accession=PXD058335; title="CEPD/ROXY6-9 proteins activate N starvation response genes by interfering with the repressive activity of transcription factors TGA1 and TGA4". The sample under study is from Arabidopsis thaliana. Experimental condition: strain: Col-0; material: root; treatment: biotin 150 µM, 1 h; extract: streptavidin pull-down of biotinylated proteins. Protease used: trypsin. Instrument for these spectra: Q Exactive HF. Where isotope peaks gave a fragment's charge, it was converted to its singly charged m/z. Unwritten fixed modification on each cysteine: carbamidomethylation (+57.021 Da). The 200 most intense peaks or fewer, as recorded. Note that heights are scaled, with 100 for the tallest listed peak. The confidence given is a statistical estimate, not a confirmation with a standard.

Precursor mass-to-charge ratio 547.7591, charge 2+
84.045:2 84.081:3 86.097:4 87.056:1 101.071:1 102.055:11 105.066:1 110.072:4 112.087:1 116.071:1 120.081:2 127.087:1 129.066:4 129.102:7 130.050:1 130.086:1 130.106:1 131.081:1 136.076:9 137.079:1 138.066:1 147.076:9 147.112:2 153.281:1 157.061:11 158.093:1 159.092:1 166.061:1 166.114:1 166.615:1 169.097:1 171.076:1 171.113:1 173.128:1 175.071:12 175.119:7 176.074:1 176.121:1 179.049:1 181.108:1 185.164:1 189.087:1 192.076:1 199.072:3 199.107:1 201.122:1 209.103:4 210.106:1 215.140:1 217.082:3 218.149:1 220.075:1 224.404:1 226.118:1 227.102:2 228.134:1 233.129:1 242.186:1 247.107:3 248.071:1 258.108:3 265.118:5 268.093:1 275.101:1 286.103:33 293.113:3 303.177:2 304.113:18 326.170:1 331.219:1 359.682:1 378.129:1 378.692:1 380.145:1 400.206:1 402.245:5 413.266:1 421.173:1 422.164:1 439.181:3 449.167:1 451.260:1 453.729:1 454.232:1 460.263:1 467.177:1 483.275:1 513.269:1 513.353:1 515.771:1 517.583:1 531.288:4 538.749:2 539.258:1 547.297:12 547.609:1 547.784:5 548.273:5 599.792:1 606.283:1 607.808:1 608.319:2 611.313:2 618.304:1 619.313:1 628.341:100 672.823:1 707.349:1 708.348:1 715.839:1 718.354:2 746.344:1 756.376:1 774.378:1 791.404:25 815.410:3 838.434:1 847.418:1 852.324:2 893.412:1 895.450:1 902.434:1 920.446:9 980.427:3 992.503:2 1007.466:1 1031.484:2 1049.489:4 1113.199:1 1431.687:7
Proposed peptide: SSEYPEVQR
Reliability: secure, 99%
Next best: nothing close
Mods: none
Theoretical neutral mass: 1093.5040 Da
Error: -0.3 ppm
Cleavages seen: 7 of 8
Explained peaks:
mz,ion
628.341,y5
286.103,b3-H2O
791.404,y6
304.113,b3
175.071,b2
157.061,b2-H2O
102.055,immonium E
147.076,a2
136.076,immonium Y
920.446,y7
175.119,y1
402.245,y3
265.118,EY-CO internal
531.288,y4
217.082,SE internal
199.072,SE-H2O internal
439.181,a4
293.113,EY internal
303.177,y2
611.313,y5-NH3
538.749,precursor-H2O^2
84.045,immonium E-H2O
227.102,PE internal
449.167,b4-H2O
380.145,SEY internal
189.087,SE-CO internal
902.434,y7-H2O
199.107,PE-CO internal
101.071,immonium Q
467.177,b4
326.170,PEV internal
275.101,EY-H2O internal
137.079,immonium Y iso1
112.087,immonium R-NH3
454.232,PEVQ internal
176.074,b2 iso1
228.134,VQ internal
774.378,y6-NH3
176.121,y1 iso1
158.093,y1-NH3